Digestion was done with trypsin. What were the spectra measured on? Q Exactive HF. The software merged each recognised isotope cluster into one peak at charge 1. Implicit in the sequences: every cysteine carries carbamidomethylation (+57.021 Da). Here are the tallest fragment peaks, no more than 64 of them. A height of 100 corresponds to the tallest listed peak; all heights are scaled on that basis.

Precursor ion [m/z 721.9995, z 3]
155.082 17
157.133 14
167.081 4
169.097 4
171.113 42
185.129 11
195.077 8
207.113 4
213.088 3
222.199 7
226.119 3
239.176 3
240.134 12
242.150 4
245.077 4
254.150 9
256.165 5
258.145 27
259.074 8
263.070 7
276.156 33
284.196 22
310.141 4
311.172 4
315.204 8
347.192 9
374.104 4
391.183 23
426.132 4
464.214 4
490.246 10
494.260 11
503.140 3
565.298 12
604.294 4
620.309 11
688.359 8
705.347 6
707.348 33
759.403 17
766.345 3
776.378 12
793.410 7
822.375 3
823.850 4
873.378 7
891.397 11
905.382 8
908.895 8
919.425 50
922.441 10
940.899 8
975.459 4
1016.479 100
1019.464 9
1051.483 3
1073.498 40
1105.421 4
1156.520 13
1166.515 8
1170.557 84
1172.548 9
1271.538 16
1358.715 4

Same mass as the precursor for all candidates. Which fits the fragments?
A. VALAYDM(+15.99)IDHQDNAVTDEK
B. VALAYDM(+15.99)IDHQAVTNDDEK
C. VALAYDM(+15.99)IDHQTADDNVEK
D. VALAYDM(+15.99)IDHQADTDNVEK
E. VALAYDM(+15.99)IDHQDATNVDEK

Choice E (VALAYDM(+15.99)IDHQDATNVDEK).

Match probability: 99%
Fragment ions:
171.113,b2
276.156,y2
258.145,y2-H2O
391.183,y3
284.196,b3
1271.538,y11
1156.520,y10
776.378,y7
891.397,y8
490.246,y4
1019.464,y9
940.899,y16(2+)
905.382,y15(2+)
873.378,y15-CH4SO(2+)
705.347,y6
256.165,ALA internal
604.294,y5
823.850,y14(2+)
426.132,YDM(+15.99) internal
766.345,y13(2+)